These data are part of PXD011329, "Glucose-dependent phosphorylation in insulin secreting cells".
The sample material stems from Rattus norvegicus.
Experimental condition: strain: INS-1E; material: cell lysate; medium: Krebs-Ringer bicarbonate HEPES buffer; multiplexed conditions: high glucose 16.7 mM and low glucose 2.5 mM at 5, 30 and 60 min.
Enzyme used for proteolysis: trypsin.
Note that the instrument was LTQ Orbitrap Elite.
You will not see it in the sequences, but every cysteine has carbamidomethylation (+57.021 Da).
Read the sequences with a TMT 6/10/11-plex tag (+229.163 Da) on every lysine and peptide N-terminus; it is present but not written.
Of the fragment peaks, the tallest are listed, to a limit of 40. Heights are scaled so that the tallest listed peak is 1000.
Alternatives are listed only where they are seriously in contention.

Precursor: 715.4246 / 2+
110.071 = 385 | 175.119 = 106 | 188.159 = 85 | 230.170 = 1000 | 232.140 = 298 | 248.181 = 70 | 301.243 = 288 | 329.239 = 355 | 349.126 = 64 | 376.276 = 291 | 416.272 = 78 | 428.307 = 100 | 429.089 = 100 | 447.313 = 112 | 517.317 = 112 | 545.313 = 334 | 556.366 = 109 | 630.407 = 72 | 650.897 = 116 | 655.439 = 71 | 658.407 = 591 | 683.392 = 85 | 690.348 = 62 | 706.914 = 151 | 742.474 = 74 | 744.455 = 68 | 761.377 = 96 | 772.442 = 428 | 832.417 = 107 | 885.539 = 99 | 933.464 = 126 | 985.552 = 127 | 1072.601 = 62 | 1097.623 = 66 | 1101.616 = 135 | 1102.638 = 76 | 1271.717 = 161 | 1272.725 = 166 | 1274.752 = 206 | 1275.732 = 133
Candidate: VSELNPNAK 99%
Formula: C57[13C]8H110N14[15N]2O19
Share of listed intensity explained: 56%
Protein: La ribonucleoprotein 4B (Larp4b, A0A8I6AUI4)
Position in protein: 1027-1035
Protein's organism: Rattus norvegicus
Labelled peaks:
110.071 = 385 (?) | 175.119 = 106 (?) | 188.159 = 85 (?) | 230.170 = 1000 (intact tag) | 232.140 = 298 (?) | 248.181 = 70 (?) | 301.243 = 288 (a1) | 329.239 = 355 (b1) | 349.126 = 64 (?) | 376.276 = 291 (y1) | 416.272 = 78 (b2) | 428.307 = 100 (?) | 429.089 = 100 (?) | 447.313 = 112 (y2) | 517.317 = 112 (a3) | 545.313 = 334 (b3) | 556.366 = 109 (?) | 630.407 = 72 (a4) | 650.897 = 116 (?) | 655.439 = 71 (?) | 658.407 = 591 (b4) | 683.392 = 85 (?) | 690.348 = 62 (?) | 706.914 = 151 (precursor-NH3²⁺) | 742.474 = 74 (?) | 744.455 = 68 (?) | 761.377 = 96 (?) | 772.442 = 428 (b5) | 832.417 = 107 (?) | 885.539 = 99 (y6) | 933.464 = 126 (?) | 985.552 = 127 (?) | 1072.601 = 62 (?) | 1097.623 = 66 (?) | 1101.616 = 135 (y8) | 1102.638 = 76 (?) | 1271.717 = 161 (?) | 1272.725 = 166 (?) | 1274.752 = 206 (?) | 1275.732 = 133 (?)